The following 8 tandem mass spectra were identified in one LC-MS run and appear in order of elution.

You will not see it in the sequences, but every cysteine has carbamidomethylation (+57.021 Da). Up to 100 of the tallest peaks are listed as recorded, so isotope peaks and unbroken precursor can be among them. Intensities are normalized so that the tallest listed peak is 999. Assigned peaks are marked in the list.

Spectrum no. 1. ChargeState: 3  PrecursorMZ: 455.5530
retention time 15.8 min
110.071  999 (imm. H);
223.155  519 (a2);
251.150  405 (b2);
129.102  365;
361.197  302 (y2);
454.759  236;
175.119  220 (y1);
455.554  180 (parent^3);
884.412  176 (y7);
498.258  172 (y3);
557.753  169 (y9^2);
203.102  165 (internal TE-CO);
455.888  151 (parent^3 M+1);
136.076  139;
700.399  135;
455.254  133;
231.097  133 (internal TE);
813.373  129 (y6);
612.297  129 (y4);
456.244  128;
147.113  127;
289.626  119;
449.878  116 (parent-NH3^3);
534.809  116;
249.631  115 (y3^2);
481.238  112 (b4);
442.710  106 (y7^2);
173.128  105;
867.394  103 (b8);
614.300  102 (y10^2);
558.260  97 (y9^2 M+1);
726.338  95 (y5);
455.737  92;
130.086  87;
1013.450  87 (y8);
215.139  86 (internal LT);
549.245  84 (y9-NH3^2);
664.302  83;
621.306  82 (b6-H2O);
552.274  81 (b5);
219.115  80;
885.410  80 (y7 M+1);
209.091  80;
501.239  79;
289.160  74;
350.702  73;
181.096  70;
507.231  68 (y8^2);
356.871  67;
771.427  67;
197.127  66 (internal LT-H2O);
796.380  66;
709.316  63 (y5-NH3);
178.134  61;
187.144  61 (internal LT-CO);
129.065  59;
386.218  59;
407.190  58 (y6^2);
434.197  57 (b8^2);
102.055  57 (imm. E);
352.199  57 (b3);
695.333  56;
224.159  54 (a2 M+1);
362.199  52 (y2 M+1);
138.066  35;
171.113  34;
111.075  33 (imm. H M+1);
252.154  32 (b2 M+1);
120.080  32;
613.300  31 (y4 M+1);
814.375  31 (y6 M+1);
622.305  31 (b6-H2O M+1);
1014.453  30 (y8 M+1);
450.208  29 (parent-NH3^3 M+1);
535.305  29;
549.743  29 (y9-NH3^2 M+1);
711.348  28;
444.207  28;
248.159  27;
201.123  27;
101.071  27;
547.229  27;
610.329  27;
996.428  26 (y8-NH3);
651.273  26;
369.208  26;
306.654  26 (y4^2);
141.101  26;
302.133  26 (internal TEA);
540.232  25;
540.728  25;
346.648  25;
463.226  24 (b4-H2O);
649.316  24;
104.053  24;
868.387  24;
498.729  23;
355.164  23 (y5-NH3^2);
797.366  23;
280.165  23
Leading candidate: HLTEASNNHWR
Estimated confidence: 99%
Elemental formula: C58H85N21O18
Calculated monoisotopic mass: 1363.6381 Da
Error: -0.7 ppm
Cleavages seen: 10 of 10
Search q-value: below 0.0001

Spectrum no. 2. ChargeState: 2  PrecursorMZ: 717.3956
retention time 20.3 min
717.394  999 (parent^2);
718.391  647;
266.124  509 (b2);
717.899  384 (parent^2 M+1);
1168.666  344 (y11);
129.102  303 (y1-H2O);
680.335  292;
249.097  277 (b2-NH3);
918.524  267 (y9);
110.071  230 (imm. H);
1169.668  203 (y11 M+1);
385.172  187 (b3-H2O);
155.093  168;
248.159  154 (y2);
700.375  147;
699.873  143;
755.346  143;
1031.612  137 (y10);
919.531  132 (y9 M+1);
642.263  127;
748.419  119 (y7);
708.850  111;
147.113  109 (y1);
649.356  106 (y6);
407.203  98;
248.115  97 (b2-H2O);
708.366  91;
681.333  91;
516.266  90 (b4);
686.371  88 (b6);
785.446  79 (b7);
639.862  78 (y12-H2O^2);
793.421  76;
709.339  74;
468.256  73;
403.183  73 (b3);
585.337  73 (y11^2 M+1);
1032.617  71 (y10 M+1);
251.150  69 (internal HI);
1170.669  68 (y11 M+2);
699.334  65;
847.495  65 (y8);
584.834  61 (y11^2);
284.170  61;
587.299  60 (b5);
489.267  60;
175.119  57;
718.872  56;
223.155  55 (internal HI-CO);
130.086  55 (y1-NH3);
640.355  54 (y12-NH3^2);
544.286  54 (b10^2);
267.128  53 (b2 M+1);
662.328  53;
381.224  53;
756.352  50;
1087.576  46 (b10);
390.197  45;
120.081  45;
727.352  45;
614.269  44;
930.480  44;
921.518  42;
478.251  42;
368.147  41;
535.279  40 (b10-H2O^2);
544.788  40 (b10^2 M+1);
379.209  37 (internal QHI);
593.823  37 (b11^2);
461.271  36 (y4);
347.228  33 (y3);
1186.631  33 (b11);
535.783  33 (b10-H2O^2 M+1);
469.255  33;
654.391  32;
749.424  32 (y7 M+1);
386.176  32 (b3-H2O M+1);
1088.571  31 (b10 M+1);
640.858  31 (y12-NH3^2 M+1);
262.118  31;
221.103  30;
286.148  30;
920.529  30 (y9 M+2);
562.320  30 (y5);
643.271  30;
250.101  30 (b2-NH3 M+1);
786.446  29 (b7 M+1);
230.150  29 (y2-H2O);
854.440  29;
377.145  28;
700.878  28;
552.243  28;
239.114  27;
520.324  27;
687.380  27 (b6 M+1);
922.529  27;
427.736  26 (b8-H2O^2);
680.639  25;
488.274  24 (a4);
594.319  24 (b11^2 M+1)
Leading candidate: HQHIAVVSTNVTK
Estimated confidence: 99%
Elemental formula: C62H104N20O19
Calculated monoisotopic mass: 1432.7787 Da
Error: -1.4 ppm
Cleavages seen: 11 of 12
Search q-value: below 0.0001
From protein: Protein ROP (100119538, A0A7M7LJ98)
Organism: Nasonia vitripennis
Likely co-fragmented peptide: FNDQHIPDSPHK, 2+, precursor 717.84. Ions: 262.118 is b2, 284.170 is y2, 377.145 is b3, 381.224 is y3, 468.256 is y4, 642.263 is b5, 680.335 is y6, 755.346 is b6, 793.421 is y7, 930.480 is y8

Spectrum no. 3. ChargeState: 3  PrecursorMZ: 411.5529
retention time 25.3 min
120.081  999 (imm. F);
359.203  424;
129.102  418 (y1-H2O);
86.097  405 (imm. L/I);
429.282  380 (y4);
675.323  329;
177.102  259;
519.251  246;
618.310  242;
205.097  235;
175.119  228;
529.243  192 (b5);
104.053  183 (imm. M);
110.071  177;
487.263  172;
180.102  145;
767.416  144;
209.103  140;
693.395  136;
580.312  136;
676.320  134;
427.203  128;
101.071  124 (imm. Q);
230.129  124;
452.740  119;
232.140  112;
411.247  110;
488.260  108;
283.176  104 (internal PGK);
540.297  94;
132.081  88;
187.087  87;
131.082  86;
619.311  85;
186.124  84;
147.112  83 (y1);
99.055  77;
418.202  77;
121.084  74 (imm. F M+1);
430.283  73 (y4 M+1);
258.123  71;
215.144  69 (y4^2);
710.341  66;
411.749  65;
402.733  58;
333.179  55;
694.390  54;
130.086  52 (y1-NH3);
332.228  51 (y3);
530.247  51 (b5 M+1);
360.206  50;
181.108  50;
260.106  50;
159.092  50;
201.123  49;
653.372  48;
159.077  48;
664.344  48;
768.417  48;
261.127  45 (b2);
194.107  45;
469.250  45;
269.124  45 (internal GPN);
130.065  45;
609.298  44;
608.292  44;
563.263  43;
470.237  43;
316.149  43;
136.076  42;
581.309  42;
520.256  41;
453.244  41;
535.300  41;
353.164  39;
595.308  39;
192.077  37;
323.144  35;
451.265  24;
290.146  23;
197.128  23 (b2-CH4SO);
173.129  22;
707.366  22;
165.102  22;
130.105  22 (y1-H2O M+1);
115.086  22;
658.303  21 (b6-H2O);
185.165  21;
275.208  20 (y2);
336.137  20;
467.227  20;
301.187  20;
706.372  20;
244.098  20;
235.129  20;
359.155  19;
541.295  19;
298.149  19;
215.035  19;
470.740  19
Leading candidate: IM[Oxidation]GPNFQPGKK
Estimated confidence: 99%
Elemental formula: C55H89N15O15S
Calculated monoisotopic mass: 1231.6383 Da
Error: -1.2 ppm
Cleavages seen: 6 of 10
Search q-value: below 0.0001
From protein: Tr-type G domain-containing protein (A0A7M7G7I0)
Organism: Nasonia vitripennis

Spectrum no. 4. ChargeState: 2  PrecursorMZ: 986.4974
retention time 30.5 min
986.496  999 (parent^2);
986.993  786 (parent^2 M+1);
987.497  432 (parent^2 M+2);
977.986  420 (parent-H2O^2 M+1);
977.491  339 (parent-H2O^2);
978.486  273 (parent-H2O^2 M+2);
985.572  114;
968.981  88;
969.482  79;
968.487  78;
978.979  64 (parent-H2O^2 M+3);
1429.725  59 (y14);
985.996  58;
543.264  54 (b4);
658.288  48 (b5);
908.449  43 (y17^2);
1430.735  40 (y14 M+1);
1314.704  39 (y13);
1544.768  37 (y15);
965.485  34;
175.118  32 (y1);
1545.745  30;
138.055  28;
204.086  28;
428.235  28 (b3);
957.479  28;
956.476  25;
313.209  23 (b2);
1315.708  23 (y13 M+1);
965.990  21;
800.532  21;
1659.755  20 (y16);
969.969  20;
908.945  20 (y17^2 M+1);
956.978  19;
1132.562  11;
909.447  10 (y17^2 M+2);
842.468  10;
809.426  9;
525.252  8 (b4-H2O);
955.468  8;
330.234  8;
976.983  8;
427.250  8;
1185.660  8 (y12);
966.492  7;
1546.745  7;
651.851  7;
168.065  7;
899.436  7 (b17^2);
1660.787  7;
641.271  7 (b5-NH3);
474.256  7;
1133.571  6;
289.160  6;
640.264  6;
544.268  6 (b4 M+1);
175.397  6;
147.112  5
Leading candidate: RRDDDEGSATAQSVPLVR
Estimated confidence: 90%
Elemental formula: C79H134N28O31
Calculated monoisotopic mass: 1970.9770 Da
Error: +1.7 ppm
Cleavages seen: 7 of 17
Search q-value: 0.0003

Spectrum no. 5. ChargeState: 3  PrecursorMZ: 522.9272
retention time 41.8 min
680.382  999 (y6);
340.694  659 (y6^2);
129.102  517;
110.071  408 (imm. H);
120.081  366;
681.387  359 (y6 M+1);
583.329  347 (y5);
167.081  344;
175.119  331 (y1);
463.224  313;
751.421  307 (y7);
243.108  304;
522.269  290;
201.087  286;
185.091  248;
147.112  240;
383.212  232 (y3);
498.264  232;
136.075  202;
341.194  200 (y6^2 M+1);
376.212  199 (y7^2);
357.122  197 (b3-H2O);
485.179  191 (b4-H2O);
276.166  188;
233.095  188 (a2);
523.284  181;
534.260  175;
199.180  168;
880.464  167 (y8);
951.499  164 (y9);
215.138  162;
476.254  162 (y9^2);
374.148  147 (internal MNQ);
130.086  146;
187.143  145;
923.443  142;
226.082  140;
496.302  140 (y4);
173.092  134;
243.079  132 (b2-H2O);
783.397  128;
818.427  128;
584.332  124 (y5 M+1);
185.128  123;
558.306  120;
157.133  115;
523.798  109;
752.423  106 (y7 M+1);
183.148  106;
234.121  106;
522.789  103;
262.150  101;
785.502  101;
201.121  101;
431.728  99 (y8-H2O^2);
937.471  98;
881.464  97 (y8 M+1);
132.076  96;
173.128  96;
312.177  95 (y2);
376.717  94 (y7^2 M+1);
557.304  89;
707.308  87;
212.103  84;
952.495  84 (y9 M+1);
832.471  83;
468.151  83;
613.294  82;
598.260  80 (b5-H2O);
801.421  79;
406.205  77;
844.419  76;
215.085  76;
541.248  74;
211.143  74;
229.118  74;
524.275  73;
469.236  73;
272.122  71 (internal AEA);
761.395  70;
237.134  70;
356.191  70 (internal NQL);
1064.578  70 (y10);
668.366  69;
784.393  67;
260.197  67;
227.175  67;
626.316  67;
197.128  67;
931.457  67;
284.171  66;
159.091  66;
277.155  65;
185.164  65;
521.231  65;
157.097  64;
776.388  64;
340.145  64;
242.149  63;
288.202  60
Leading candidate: EMNQLAEAPSLAHR
Estimated confidence: 99%
Elemental formula: C65H107N21O22S
Calculated monoisotopic mass: 1565.7620 Da
Error: -1.4 ppm
Cleavages seen: 10 of 13
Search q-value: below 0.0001
From protein: Gamma-soluble NSF attachment protein (100119319, A0A7M7G7Q1)
Organism: Nasonia vitripennis

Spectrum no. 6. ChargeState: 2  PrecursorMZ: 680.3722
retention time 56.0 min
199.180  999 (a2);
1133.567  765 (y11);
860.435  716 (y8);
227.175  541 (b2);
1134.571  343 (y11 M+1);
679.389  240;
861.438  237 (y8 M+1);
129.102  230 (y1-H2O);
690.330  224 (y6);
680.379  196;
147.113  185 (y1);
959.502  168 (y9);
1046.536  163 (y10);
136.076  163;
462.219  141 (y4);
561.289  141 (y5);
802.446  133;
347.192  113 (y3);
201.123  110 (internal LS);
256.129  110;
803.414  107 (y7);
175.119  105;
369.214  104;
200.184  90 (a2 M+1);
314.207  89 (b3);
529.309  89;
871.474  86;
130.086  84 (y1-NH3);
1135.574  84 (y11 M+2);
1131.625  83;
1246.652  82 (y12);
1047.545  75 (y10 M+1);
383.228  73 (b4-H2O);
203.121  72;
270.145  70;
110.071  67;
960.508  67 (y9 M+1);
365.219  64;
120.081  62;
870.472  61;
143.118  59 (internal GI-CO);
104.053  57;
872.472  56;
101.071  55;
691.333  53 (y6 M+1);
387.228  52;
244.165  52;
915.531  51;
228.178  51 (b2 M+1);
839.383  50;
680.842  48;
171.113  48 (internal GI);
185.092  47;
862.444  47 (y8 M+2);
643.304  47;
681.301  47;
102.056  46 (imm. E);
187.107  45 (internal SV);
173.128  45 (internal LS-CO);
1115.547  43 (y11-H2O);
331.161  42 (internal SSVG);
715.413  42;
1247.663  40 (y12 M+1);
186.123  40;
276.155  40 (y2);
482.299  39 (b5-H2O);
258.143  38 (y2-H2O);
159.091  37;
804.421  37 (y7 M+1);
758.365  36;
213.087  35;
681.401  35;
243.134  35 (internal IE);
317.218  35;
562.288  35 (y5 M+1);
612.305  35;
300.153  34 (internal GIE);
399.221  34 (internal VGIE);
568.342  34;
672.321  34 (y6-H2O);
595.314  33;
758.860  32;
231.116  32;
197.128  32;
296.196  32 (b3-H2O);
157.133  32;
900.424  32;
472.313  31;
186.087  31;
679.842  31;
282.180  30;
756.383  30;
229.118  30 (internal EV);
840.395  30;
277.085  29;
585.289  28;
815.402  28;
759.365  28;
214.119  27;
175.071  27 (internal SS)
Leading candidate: ILSSVGIEVDAEK
Estimated confidence: 99%
Elemental formula: C59H102N14O22
Calculated monoisotopic mass: 1358.7293 Da
Error: +0.4 ppm
Cleavages seen: 12 of 12
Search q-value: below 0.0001
From protein: Large ribosomal subunit protein P2 (100118234, A0A7M7R037)
Organism: Nasonia vitripennis

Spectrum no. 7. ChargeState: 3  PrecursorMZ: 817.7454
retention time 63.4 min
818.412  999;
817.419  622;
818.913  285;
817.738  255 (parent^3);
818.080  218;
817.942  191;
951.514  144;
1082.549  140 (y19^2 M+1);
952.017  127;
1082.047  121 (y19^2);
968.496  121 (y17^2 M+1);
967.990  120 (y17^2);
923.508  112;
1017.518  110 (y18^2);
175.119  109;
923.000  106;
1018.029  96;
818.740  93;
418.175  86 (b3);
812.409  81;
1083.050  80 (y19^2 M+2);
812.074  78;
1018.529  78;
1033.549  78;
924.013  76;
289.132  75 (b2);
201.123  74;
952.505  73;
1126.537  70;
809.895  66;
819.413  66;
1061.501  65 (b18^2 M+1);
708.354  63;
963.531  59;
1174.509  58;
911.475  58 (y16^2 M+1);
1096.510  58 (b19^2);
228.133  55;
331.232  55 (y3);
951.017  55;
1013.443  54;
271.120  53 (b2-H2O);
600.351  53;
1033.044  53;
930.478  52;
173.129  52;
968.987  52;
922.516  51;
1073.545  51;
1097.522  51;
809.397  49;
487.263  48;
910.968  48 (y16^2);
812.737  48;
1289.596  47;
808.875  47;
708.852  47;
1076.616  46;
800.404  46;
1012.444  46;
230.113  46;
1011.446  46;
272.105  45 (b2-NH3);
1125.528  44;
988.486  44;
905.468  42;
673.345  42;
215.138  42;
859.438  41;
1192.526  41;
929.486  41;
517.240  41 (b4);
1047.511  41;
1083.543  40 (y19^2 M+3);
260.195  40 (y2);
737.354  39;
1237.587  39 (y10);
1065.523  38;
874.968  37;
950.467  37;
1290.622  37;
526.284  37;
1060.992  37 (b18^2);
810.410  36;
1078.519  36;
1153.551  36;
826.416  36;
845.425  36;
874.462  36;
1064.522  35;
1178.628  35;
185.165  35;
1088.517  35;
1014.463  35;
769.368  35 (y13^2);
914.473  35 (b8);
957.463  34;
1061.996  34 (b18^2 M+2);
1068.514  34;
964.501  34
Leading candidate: CKEVNGLLNSVVEDRYEDAIK
Estimated confidence: 90%
Elemental formula: C104H171N29O37S
Calculated monoisotopic mass: 2450.2111 Da
Error: +1.3 ppm
Cleavages seen: 8 of 20
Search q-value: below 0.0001

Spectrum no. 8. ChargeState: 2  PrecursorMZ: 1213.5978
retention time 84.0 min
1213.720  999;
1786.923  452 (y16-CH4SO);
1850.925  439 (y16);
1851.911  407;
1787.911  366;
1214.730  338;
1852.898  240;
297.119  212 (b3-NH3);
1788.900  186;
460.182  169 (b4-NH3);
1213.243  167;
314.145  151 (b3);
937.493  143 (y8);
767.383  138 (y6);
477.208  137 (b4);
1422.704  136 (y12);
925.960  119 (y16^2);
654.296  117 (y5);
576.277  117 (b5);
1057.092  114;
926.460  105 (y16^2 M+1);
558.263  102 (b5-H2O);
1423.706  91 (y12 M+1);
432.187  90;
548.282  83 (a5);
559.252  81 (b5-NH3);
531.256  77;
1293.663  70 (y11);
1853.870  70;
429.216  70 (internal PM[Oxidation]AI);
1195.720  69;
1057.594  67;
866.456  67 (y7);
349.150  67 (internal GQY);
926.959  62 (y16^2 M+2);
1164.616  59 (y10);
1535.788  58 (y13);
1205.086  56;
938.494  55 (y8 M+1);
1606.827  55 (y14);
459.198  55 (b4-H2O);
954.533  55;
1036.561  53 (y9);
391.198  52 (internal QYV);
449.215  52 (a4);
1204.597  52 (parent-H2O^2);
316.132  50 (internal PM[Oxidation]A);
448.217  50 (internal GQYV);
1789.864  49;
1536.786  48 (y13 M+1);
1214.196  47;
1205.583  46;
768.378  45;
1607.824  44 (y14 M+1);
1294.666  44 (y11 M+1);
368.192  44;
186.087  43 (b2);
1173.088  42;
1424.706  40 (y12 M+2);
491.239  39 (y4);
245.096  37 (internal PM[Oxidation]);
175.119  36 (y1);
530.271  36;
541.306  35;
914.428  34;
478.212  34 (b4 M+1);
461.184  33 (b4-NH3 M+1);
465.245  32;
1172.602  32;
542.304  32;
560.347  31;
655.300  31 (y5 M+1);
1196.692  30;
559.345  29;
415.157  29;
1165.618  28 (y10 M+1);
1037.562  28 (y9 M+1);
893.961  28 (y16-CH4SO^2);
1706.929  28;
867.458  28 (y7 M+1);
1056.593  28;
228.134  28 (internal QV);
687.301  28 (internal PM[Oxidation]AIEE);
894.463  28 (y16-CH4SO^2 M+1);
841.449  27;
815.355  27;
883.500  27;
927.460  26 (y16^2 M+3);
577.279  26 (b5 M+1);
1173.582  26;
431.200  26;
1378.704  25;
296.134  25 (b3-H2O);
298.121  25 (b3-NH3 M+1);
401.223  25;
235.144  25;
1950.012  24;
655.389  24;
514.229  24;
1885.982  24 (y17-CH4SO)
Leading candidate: QGQYVPM[Oxidation]AIEEQVAVIYCGVR
Estimated confidence: 99%
Elemental formula: C106H168N28O33S2
Calculated monoisotopic mass: 2425.1770 Da
Error: +1.7 ppm
Cleavages seen: 16 of 20
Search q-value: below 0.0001
From protein: ATP synthase subunit alpha (100118763, A0A7M6UW39)
Organism: Nasonia vitripennis

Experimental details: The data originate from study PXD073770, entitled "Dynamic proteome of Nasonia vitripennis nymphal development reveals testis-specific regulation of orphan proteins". The sample was prepared from Nasonia vitripennis. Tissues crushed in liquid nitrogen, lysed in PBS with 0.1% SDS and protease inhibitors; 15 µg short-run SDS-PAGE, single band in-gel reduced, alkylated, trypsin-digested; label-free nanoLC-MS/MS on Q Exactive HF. The peptides result from digestion with trypsin. Instrument | Q Exactive HF.